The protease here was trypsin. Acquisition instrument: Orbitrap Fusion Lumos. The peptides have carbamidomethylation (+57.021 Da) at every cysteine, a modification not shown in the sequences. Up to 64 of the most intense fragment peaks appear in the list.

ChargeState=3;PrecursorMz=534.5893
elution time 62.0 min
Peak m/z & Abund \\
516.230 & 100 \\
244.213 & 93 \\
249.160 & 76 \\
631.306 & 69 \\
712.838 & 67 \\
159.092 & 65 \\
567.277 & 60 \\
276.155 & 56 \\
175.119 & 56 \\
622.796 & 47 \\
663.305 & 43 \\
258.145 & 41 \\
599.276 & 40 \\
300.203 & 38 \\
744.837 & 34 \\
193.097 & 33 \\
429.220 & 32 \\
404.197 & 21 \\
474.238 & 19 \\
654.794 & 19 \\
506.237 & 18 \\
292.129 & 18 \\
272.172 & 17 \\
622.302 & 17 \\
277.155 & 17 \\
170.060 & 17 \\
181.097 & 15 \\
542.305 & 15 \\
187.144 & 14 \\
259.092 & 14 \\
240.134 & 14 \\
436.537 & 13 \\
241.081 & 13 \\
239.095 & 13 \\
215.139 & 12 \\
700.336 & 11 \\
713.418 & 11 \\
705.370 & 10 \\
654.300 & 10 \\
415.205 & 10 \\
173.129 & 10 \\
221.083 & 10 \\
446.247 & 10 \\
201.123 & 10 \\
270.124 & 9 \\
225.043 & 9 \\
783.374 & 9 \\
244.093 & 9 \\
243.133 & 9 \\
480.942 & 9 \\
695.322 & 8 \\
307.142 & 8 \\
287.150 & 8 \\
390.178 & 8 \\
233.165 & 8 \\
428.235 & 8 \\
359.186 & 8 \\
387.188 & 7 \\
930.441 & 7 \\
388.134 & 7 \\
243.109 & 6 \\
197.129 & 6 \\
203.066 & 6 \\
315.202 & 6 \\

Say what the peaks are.
159.09 -> imm(W), 175.12 -> y1, 249.16 -> a2, 277.16 -> b2, 359.19 -> y6++, 428.24 -> y3-H2O, 429.22 -> y3-NH3, 446.25 -> y3, 474.24 -> y8-CH4SO++, 506.24 -> y8++, 567.28 -> y9-CH4SO++, 599.28 -> y9++, 631.31 -> y10-CH4SO++, 654.30 -> y10-H2O++, 654.79 -> y10-NH3++, 663.31 -> y10++, 700.34 -> y6-NH3, 712.84 -> y11-CH4SO++, 744.84 -> y11++

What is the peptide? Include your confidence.
IYQWFM[Oxidation]GVDRDR
Reliability: 0.99
Not ruled out: none

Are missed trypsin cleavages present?
missed=1; after R10.